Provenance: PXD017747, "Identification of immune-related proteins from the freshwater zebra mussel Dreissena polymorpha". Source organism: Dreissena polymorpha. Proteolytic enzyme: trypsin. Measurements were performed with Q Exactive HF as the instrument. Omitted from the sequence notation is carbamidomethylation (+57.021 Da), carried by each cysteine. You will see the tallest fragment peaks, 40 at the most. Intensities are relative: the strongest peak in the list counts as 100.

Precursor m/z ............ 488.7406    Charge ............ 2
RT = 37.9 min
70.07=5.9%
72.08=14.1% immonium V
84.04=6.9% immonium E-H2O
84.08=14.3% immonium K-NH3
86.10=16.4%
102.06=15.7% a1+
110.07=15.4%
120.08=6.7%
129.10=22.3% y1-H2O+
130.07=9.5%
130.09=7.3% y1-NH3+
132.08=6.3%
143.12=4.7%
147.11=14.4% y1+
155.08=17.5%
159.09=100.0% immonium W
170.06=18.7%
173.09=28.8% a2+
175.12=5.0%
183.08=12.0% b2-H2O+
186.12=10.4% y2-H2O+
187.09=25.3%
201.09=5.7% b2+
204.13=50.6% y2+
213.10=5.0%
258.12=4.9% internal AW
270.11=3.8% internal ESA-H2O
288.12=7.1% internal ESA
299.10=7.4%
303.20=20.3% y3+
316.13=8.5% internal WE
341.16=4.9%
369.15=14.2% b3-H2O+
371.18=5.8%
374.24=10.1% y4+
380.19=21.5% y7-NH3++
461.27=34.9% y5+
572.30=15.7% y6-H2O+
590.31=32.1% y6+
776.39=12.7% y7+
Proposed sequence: EAWESAVGK
Confidence in the match: 99%
Other contenders: n/a
PTMs: none
Molecular formula: C43H65N11O15
Theoretical neutral mass: 975.4662 Da
Backbone bonds with an ion: 7 of 8
Protein: Vitellogenin domain-containing protein (DPMN_192633, A0A9D4BFA6)
Organism: Dreissena polymorpha